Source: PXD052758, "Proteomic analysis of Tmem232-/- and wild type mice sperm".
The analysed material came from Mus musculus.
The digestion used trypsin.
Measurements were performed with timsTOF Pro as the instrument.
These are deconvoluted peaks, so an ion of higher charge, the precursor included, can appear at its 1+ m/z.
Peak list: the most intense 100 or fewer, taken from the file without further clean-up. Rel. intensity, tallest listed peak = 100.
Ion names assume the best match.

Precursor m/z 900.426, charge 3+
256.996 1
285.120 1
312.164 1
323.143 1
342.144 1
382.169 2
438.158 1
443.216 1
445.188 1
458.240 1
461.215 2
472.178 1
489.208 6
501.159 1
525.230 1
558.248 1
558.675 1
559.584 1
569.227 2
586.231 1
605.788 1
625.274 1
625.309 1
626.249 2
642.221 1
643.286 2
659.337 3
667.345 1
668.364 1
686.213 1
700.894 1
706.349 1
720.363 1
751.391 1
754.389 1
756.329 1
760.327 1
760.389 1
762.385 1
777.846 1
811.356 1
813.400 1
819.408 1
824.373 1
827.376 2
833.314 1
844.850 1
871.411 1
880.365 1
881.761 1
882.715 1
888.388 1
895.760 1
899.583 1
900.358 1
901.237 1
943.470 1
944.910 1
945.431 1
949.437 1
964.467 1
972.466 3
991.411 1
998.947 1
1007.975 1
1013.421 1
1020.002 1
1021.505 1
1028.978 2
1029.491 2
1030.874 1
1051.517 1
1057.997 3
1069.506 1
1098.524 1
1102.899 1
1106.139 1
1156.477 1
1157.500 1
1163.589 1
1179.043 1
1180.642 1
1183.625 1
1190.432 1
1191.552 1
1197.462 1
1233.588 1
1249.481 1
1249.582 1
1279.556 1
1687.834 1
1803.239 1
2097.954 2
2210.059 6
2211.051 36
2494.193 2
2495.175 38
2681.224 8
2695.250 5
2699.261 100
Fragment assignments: p at 2699.261, y28 at 2495.175, y25 at 2211.051, b5 at 489.208, y14^2 at 659.337, y22^2 at 972.466, b7-NH3 at 626.249, y23^2 at 1028.978, b7 at 643.286, a5 at 461.215, internal P[Oxidation]GNP at 382.169, b6-NH3 at 569.227, y7 at 667.345, b5-NH3 at 472.178, b17^2 at 760.327, y23-H2O^2 at 1020.002, y3-NH3 at 312.164, internal GHQ at 323.143, b11 at 1013.421, b18^2 at 824.373, b7-H2O at 625.274, y13-NH3 at 1163.589, y8 at 754.389, internal PGP[Oxidation]P[Oxidation]GS at 525.230, b20^2 at 888.388, b8 at 756.329, y27^2 at 1191.552, internal P[Oxidation]GN at 285.120
Potential peptides:
1. GFP[Oxidation]GNPGP[Oxidation]P[Oxidation]GSP[Oxidation]GAAGHQGAIGSP[Oxidation]GPAGPR, 0.30
Measured neutral mass: 2698.256 Da